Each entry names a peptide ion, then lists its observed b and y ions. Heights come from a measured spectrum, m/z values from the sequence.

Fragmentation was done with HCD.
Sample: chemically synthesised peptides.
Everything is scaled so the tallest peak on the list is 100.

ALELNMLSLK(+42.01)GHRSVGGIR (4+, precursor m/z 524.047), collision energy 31
175.119 3 y1
185.128 17 b2
314.171 5 b3
370.216 1 y10(3+)
372.727 2 y7(2+)
402.246 1 y4
407.911 1 y11(3+)
427.255 1 b4
436.921 3 y12(3+)
441.257 4 y8(2+)
469.768 16 y9(2+)
474.616 4 y13(3+)
518.296 3 y14(3+)
541.298 2 b5
554.820 17 y10(2+)
556.310 4 y15(3+)
588.346 5 y6
594.005 5 y16(3+)
611.362 19 y11(2+)
637.019 3 y17(3+)
654.878 100 y12(2+)
672.339 2 b6
711.420 58 y13(2+)
776.941 26 y14(2+)
833.962 33 y15(2+)
890.504 4 y16(2+)

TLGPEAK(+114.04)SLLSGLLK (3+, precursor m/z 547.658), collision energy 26
147.113 1 y1
187.144 43 y3(2+)
215.139 18 b2
260.197 2 y2
272.160 3 b3
406.219 1 b7(2+)
430.302 3 y4
498.256 1 b5
506.277 1 b9(2+)
517.334 12 y5
536.840 2 y9(2+)
569.293 2 b6
572.358 2 y10(2+)
630.419 16 y6
685.406 13 y12(2+)
713.917 100 y13(2+)
743.503 4 y7
770.459 4 y14(2+)
811.431 1 b7
830.535 9 y8
1011.547 1 b9
1072.672 1 y9

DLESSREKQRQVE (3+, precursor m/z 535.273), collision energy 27
148.060 7 y1
229.118 24 b2
358.161 4 b3
394.225 1 y6(2+)
531.289 3 y4
580.313 6 y9(2+)
615.315 5 b10(2+)
623.829 45 y10(2+)
659.347 3 y5
679.345 10 b11(2+)
688.350 100 y11(2+)
728.879 4 b12(2+)

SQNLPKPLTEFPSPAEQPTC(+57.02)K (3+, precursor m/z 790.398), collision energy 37
147.113 7 y1
216.098 60 b2
307.143 29 y2
330.141 44 b3
408.191 13 y3
443.225 18 b4
465.721 38 y8(2+)
505.244 100 y4
509.237 6 y9(2+)
540.278 3 b5
557.763 5 y10(2+)
633.302 10 y5
668.373 2 b6
762.345 16 y6
765.425 1 b7
833.382 22 y7
878.509 3 b8
930.435 56 y8
979.557 4 b9
1017.467 16 y9
1108.600 17 b10
1114.520 26 y10
1255.668 7 b11
1261.588 3 y11